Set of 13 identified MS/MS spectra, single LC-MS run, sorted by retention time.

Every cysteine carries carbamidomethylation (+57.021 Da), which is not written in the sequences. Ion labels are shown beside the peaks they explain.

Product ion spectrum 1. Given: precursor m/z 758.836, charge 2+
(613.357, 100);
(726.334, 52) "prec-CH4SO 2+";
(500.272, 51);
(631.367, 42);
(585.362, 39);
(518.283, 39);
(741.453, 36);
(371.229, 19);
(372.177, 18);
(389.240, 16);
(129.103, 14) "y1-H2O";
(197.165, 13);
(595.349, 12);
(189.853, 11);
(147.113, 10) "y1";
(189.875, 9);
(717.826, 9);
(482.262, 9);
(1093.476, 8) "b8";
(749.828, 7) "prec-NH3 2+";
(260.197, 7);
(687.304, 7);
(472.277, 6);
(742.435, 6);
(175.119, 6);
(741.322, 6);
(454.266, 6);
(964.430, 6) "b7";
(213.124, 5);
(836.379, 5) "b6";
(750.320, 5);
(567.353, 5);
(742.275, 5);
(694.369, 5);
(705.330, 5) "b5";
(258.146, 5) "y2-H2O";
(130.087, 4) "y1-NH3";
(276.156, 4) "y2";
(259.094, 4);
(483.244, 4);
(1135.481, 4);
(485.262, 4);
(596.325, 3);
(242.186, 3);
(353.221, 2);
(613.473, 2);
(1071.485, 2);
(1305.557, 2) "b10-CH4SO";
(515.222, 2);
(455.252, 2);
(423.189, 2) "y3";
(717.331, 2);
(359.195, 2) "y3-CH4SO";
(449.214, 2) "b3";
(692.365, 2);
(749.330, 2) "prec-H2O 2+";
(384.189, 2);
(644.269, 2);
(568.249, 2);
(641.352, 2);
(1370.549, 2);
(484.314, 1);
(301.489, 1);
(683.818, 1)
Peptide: RYEQQMQEM(+15.99)EK isolated at M+1 [90%]
Modified residues: oxidation on M9
Calculated mass: 1514.6494 Da
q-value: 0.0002
Neutral mass: 1515.657 Da (M+1 peak)

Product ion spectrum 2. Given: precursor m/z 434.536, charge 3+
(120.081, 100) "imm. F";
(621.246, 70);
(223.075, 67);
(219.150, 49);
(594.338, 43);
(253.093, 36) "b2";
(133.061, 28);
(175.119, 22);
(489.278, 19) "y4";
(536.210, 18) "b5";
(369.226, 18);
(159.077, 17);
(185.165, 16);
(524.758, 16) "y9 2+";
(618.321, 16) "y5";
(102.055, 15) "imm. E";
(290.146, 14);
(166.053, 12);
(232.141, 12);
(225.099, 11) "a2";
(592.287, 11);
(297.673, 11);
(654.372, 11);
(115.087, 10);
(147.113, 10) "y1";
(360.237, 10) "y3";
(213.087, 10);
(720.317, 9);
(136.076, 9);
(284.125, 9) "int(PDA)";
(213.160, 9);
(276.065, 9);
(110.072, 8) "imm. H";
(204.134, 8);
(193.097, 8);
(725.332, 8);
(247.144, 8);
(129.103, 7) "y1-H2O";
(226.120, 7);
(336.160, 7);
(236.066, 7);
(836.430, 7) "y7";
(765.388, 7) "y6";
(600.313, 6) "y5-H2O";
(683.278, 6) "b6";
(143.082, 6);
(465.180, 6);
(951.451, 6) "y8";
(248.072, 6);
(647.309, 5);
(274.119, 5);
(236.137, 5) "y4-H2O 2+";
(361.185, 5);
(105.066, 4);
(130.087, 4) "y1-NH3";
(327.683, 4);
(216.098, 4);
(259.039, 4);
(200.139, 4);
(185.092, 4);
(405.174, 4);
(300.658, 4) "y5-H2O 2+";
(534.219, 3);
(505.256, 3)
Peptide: DHPDAFEEGRK isolated at M+1 [99%]
Modified residues: none
Calculated mass: 1299.5844 Da
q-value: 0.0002
Neutral mass: 1300.586 Da (M+1 peak)

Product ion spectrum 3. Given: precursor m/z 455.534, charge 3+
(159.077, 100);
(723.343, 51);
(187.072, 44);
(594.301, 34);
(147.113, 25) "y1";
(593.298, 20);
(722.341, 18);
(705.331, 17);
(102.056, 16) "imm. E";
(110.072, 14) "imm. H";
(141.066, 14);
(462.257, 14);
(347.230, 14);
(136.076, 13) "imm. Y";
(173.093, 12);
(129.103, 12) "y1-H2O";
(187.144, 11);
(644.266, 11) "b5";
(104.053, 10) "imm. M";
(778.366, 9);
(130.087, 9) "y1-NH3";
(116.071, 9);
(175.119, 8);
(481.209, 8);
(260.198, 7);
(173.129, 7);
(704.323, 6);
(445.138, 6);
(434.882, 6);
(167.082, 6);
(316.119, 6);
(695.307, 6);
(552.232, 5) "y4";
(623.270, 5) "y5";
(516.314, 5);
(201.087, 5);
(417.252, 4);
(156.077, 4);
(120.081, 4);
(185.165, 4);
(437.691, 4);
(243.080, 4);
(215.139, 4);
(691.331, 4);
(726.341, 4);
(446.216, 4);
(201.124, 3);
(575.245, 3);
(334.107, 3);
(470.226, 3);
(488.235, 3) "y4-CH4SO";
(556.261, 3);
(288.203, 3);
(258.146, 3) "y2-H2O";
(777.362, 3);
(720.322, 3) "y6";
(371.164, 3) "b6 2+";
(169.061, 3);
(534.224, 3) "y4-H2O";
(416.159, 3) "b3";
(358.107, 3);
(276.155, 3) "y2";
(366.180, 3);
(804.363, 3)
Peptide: YDHLDPAEM(+15.99)EK isolated at M+1 [90%]
Modified residues: oxidation on M9
Calculated mass: 1362.5762 Da
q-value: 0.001
Neutral mass: 1363.580 Da (M+1 peak)

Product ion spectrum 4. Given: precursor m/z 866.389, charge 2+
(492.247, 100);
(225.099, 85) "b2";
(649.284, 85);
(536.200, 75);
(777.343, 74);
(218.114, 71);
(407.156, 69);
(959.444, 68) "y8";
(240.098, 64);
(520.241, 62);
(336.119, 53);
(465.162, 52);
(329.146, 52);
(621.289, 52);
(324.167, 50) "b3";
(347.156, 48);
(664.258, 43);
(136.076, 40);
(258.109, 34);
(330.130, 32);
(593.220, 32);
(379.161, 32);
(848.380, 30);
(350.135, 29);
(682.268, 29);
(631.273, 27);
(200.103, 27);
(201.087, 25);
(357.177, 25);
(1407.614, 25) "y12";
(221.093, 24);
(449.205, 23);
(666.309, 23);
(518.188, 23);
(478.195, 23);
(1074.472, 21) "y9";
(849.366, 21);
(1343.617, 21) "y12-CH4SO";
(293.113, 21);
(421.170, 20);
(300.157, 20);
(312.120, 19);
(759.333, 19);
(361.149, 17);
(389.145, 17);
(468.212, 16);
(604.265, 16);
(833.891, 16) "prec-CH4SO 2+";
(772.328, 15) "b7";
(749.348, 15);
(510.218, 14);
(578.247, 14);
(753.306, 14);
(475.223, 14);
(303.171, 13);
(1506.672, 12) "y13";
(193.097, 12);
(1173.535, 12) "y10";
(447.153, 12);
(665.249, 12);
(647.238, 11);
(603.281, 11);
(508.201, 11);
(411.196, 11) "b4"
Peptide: SHVSM(+15.99)VDPNESEEVR isolated at M+1 [85%]
Modified residues: oxidation on M5
Calculated mass: 1729.7577 Da
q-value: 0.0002
Neutral mass: 1730.763 Da (M+1 peak)

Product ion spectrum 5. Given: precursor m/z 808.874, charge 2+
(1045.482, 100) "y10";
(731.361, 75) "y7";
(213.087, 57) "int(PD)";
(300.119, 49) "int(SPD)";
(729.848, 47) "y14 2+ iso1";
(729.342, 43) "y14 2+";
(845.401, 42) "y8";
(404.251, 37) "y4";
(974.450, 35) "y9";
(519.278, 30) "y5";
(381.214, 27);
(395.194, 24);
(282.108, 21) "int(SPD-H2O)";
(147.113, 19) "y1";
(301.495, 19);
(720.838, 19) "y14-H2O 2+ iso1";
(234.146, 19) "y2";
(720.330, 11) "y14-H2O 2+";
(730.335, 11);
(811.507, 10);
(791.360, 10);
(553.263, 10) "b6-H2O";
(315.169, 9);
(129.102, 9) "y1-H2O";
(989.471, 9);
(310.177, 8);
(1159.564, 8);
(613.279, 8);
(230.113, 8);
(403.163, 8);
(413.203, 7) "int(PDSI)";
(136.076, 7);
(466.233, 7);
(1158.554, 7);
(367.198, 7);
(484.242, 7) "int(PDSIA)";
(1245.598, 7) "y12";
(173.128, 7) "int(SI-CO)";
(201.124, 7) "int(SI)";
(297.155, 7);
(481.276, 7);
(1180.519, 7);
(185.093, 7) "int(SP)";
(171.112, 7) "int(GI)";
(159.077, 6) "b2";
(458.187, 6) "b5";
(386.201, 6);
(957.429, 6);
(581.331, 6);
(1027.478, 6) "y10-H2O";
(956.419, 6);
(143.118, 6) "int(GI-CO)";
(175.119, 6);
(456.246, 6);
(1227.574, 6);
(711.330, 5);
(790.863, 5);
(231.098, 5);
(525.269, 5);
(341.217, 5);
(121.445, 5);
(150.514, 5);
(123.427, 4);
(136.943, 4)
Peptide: ASPDSIAENPDDGISK isolated at M+1 [99%]
Modified residues: none
Calculated mass: 1614.7373 Da
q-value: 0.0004
Neutral mass: 1615.733 Da (M+1 peak)

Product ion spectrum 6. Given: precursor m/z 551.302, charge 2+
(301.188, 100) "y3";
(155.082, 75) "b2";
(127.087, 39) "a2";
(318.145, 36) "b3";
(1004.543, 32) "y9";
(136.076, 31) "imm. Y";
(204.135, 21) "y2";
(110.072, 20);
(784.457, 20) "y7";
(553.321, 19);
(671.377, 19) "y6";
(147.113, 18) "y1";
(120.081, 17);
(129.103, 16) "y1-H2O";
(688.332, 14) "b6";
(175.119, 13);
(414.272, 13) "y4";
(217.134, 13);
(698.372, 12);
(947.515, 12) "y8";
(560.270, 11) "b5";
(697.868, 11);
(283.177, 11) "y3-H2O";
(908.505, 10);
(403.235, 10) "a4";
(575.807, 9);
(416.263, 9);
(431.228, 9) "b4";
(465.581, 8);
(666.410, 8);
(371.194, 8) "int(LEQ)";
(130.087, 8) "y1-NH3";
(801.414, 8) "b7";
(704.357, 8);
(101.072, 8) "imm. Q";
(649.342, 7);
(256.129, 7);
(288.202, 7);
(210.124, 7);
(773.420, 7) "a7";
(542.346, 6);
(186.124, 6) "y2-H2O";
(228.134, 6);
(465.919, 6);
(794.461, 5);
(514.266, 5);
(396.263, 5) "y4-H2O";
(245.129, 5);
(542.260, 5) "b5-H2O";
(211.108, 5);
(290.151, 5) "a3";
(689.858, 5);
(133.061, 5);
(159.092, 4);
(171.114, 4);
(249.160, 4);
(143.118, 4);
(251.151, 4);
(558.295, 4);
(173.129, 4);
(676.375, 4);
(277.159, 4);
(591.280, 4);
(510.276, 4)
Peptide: PGYLEQLPGK [99%]
Modified residues: none
Calculated mass: 1100.5866 Da
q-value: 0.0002
Neutral mass: 1100.589 Da

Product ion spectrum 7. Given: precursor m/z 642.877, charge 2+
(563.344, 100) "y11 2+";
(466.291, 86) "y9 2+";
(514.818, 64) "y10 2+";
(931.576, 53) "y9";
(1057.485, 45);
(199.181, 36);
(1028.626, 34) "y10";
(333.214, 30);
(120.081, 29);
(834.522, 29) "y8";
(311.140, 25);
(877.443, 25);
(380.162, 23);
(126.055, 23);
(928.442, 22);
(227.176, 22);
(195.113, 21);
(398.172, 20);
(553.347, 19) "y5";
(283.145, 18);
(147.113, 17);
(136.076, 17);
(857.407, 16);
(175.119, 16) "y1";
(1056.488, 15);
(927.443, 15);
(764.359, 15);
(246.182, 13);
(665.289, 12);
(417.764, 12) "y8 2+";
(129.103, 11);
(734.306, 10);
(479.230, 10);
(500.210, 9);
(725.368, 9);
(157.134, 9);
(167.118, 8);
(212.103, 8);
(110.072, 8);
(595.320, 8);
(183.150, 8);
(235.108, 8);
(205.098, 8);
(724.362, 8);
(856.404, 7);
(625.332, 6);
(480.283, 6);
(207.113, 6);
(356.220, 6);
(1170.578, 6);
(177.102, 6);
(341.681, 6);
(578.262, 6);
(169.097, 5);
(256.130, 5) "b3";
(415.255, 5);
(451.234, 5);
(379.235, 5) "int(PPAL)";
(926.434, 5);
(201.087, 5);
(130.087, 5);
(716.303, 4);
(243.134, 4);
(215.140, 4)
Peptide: SAPPPPALPPALR isolated at M+1 [99%]
Modified residues: none
Calculated mass: 1282.7398 Da
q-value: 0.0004
Neutral mass: 1283.739 Da (M+1 peak)

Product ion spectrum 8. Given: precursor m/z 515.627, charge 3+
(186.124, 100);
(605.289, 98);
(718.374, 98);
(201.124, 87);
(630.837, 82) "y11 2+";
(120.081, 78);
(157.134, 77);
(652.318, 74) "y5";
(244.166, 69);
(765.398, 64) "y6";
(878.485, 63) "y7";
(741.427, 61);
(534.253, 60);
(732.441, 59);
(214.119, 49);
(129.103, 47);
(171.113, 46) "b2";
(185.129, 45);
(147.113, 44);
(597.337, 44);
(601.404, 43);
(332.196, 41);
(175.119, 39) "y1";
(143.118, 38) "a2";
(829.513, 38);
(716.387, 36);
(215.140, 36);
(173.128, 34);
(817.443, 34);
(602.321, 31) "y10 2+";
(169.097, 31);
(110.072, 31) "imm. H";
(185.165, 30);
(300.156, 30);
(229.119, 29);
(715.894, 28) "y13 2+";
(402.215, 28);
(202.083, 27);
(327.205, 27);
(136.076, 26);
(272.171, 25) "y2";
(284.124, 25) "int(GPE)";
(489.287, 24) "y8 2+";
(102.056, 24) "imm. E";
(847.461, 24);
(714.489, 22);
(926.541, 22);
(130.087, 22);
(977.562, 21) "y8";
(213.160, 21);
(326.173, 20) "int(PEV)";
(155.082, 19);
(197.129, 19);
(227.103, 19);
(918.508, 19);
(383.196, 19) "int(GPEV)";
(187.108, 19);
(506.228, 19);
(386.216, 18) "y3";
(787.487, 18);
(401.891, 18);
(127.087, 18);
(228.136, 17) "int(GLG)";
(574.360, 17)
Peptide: LGLGPEVLLHENPR isolated at M+1 [99%]
Modified residues: none
Calculated mass: 1542.8518 Da
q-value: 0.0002
Neutral mass: 1543.859 Da (M+1 peak)

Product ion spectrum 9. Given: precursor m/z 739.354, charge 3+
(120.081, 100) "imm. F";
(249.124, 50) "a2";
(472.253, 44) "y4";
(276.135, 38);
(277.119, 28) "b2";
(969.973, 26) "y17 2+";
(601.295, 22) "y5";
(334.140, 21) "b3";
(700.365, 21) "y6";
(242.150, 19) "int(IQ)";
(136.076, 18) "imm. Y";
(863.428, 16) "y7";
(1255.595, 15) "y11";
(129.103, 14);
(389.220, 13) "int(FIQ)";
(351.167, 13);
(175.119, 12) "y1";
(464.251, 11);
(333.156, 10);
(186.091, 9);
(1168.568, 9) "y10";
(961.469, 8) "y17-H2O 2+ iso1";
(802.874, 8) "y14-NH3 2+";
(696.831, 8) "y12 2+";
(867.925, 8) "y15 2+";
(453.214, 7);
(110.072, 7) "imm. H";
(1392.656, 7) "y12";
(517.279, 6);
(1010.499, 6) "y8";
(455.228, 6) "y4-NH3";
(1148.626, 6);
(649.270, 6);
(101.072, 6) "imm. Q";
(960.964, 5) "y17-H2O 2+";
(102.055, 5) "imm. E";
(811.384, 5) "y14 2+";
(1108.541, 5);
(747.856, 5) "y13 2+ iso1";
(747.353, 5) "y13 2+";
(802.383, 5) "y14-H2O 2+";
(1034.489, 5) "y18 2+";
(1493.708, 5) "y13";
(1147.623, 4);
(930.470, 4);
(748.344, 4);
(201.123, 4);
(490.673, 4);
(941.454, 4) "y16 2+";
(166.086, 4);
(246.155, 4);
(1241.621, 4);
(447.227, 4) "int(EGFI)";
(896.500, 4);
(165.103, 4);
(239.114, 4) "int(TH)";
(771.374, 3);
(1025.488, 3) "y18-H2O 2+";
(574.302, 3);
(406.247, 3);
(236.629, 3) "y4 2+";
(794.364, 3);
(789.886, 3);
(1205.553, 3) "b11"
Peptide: FEGFIQTHSGTFYVEPAER isolated at M+1 [99%]
Modified residues: none
Calculated mass: 2214.0382 Da
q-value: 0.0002
Neutral mass: 2215.040 Da (M+1 peak)

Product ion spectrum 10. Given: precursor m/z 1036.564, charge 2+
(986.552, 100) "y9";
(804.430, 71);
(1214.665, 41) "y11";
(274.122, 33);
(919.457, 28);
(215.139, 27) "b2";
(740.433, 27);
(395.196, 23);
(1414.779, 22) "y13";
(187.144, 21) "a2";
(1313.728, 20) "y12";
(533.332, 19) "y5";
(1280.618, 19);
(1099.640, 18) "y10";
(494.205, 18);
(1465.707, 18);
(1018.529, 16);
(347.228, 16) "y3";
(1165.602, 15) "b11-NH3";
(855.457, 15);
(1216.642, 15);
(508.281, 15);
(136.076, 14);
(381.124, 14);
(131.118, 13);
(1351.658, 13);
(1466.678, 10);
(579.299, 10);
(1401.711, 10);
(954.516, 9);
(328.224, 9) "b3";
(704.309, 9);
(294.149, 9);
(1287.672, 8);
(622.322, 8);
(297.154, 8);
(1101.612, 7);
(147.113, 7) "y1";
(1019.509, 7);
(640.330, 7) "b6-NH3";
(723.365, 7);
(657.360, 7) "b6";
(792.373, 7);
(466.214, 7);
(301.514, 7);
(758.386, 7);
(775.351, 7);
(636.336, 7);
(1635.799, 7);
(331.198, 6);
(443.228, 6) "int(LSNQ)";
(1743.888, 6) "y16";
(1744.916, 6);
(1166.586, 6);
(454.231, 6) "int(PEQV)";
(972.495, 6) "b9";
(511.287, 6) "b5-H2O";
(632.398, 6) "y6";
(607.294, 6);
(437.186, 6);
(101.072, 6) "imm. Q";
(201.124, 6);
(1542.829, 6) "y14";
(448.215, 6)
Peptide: TILSNQTVDIPEQVSVSLK isolated at M+1 [99%]
Modified residues: none
Calculated mass: 2070.1208 Da
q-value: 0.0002
Neutral mass: 2071.113 Da (M+1 peak)

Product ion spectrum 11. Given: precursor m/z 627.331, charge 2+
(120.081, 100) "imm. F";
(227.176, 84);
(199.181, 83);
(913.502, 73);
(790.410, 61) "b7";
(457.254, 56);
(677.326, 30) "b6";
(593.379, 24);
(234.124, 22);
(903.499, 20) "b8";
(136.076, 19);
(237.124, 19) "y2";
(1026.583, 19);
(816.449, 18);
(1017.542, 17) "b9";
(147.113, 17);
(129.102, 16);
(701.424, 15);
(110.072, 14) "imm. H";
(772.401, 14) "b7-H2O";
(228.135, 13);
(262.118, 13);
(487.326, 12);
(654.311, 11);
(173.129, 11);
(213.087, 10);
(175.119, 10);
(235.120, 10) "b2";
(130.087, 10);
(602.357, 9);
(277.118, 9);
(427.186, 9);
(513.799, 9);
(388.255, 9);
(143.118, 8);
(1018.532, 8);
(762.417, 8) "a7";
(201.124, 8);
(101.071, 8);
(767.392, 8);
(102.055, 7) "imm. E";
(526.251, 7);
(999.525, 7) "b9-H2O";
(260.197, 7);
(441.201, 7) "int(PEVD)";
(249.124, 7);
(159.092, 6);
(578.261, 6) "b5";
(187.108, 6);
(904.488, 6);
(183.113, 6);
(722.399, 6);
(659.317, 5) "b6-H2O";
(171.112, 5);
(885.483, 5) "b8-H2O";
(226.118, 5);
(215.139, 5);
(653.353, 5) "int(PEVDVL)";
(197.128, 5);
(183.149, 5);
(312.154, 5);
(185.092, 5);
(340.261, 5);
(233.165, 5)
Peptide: HPEVDVLINFA [99%]
Modified residues: none
Calculated mass: 1252.6452 Da
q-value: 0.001
Neutral mass: 1252.647 Da

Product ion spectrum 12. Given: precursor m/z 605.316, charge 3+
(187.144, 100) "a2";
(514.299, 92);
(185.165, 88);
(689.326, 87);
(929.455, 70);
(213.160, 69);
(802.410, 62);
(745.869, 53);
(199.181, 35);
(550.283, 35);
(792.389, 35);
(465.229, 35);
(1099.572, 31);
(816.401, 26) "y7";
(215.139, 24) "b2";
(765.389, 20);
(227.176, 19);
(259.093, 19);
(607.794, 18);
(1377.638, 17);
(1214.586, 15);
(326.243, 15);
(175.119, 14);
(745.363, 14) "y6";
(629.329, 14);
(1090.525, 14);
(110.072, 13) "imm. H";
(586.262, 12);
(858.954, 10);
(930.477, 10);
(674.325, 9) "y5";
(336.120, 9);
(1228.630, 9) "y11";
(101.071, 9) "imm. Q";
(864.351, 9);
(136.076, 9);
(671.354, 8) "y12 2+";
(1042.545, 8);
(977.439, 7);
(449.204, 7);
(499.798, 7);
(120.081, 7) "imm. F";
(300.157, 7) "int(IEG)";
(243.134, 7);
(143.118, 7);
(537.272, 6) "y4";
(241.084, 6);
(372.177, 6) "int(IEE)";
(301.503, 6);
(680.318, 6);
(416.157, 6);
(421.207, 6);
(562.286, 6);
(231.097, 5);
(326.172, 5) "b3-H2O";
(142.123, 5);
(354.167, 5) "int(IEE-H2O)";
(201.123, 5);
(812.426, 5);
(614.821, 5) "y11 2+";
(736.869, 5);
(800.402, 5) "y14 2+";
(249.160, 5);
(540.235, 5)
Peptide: TIEEIEGLIAAHDQFK [98%]
Modified residues: none
Calculated mass: 1812.9258 Da
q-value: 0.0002
Neutral mass: 1812.926 Da

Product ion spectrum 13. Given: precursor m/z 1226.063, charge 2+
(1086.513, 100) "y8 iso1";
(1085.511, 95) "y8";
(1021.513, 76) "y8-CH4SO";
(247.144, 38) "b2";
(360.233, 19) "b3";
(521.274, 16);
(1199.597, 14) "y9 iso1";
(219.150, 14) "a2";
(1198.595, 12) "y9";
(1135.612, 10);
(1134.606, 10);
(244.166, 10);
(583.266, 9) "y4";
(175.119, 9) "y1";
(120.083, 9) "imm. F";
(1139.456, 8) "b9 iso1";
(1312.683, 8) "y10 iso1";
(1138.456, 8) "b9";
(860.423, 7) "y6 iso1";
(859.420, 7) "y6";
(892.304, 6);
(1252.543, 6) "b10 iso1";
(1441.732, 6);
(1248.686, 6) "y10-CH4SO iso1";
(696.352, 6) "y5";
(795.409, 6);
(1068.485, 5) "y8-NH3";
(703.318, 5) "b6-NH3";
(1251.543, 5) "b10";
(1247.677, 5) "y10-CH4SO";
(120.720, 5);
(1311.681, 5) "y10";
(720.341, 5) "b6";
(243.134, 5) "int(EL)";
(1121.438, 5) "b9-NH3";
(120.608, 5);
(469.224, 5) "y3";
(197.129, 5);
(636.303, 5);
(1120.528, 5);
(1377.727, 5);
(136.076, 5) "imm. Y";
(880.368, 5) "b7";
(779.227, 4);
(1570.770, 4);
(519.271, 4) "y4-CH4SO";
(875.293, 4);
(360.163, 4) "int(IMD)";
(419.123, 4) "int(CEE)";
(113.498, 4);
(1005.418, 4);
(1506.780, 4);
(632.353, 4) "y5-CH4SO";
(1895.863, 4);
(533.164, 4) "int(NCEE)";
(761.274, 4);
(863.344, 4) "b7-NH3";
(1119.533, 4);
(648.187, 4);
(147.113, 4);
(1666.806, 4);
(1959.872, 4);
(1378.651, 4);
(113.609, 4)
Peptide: VFIMDNCEELIPEYLNFM(+15.99)R isolated at M+2 [99%]
Modified residues: oxidation on M18
Calculated mass: 2448.1164 Da
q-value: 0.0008
Neutral mass: 2450.111 Da (M+2 peak)

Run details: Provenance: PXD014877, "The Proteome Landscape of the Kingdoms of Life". Experimental condition: organism: Gallus gallus; fraction: high-pH fraction 7. Digestion protease: trypsin. Fragment spectra were generated by HCD and measured on Q Exactive.